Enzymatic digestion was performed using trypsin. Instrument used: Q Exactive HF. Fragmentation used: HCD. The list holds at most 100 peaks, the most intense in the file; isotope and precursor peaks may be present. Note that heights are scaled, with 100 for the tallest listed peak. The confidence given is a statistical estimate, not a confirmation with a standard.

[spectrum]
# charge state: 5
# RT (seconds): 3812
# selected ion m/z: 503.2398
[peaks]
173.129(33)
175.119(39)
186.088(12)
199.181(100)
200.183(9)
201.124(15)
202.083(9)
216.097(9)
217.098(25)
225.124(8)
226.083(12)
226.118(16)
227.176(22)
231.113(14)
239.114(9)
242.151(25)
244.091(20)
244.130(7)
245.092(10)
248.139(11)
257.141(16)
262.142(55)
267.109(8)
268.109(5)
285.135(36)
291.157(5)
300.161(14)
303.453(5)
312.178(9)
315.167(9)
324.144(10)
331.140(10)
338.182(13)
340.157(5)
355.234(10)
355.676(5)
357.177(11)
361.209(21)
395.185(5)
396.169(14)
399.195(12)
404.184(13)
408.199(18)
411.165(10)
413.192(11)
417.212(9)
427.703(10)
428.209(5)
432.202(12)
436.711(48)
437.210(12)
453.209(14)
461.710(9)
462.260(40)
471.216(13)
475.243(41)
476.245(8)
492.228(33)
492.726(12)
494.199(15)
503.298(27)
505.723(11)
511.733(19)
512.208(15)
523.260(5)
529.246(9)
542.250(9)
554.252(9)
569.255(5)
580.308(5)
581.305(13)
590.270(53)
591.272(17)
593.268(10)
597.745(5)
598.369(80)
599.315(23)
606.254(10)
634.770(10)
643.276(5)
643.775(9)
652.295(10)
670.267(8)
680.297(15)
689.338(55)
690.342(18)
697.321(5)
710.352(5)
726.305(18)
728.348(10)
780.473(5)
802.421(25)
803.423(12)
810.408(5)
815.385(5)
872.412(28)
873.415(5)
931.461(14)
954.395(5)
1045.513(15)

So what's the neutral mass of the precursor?
It is 2511.163 Da, since (m/z − 1.00728) × 5 gives that value.

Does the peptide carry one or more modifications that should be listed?
None to report.

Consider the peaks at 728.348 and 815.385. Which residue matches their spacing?
Gap: 87.037 | Match: serine (S) | Residue mass: 87.032

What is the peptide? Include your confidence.
LIQFHFHWGSSDGQGSEHTVDK, 0.99

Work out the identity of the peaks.
a2 = 199.18, a2 isotope = 200.18, b2 = 227.18, y2-H2O = 244.13, y2 = 262.14, y5-H2O++ = 291.16, y5++ = 300.16, int(WGS) = 331.14, int(HTV) = 338.18, b3 = 355.23, y6-H2O++ = 355.68, y3 = 361.21, y7-H2O++ = 399.20, y7++ = 408.20, int(GSEH) = 411.17, int(QFH) = 413.19, y8-H2O++ = 427.70, y8-H2O++ isotope = 428.21, int(FHF) = 432.20, y8++ = 436.71, y8++ isotope = 437.21, int(HTVD) = 453.21, y4 = 462.26, int(FHW) = 471.22, y9-NH3++ = 492.23, y9-NH3++ isotope = 492.73, y10++ = 529.25, y5-H2O = 581.31, y5 = 599.32, y6-H2O = 710.35, y6 = 728.35, y7 = 815.39, y8 = 872.41, y8 isotope = 873.42

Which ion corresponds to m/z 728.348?
The peak at m/z 728.348 is assigned to y6, which represents the last 6 residues (EHTVDK), charge 1+.

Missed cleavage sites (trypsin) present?
No, none.

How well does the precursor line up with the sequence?
We calculate m/z 503.2386, so the error is +2.3 ppm.

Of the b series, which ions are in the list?
b2 and b3.